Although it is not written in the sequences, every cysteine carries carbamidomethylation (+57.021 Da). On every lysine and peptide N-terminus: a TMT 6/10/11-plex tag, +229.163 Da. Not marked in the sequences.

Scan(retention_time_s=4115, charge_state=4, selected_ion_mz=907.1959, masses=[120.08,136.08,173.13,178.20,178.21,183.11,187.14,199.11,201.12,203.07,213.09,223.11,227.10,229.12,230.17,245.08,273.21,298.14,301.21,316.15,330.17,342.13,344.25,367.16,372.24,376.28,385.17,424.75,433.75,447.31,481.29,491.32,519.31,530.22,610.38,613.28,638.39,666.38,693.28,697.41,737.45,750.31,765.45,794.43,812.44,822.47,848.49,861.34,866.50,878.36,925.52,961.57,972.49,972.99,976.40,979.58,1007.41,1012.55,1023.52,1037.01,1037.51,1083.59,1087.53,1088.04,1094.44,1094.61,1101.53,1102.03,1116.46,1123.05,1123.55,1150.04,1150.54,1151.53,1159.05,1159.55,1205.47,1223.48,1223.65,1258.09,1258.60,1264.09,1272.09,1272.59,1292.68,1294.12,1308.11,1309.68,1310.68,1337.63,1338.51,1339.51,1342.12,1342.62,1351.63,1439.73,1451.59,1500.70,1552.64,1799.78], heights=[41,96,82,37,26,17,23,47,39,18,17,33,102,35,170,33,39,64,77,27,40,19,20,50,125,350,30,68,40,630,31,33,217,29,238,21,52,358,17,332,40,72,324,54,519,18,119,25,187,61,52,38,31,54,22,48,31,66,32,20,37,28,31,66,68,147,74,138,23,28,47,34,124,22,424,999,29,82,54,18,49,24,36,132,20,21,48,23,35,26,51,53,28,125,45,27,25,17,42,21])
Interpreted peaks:
376.28 → y1 +K
447.31 → y2 +A
610.38 → y3 +Y
697.41 → y4 +S
812.44 → y5 +D
925.52 → y6 +I
1012.55 → y7 +S
1083.59 → y8 +A
1309.68 → y10 +PE
301.21 → b1 +A
372.24 → b2 +A
519.31 → b3 +F
666.38 → b4 +F
765.45 → b5 +V
866.50 → b6 +T
979.58 → b7 +L
1094.61 → b8 +D
1223.65 → b9 +E
1310.68 → b10 +S
1439.73 → b11 +E
972.49 → b15++
1037.01 → b16++ +E
1101.53 → b17++ +E
1159.05 → b18++ +D
1272.09 → b20++ +PE
794.43 → y5-H2O
848.49 → b6-H2O
961.57 → b7-H2O
1292.68 → b10-H2O
1150.04 → b18-H2O++
1150.54 → b18-NH3++
1342.12 → b22-H2O++
1342.62 → b22-NH3++
273.21 → a1
344.25 → a2
491.32 → a3
638.39 → a4
737.45 → a5
173.13 → internal-VT-CO
183.11 → internal-VT-H2O
199.11 → internal-PE-CO
201.12 → internal-VT
203.07 → internal-DS
213.09 → internal-DP
227.10 → internal-PE
229.12 → internal-LD
245.08 → internal-DE
298.14 → internal-PEA
316.15 → internal-SID
330.17 → internal-TLD
342.13 → internal-EDP
385.17 → internal-PEAS
530.22 → internal-REED
613.28 → internal-PEASID
120.08 → imm F
136.08 → imm Y
230.17 → cleaved tag
972.99 → b15++ isotope
1037.51 → b16++ isotope
1102.03 → b17++ isotope
1159.55 → b18++ isotope
Possible sequences:
1. AAFFVTLDESEQGYREEDPEASIDSYAK (prob. 99%)
Calculated monoisotopic mass: 3624.7513 Da
Matched intensity: 83%
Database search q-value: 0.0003
Neutral mass: 3624.754 Da
Residues the ladder does not order: Q12-R15, P19-E20

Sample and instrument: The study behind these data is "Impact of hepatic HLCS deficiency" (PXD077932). Origin (species): Mus musculus. Recorded for this sample: run type: fraction series; material: liver; genotype: Hlcs floxed; time: 24 h fasted; tmt mix: eGFP-injected control and iCre-injected Hlcs liver knockout; fraction: 3. Proteins were digested with trypsin. The instrument in this experiment was Orbitrap Fusion Lumos; ions were fragmented by HCD.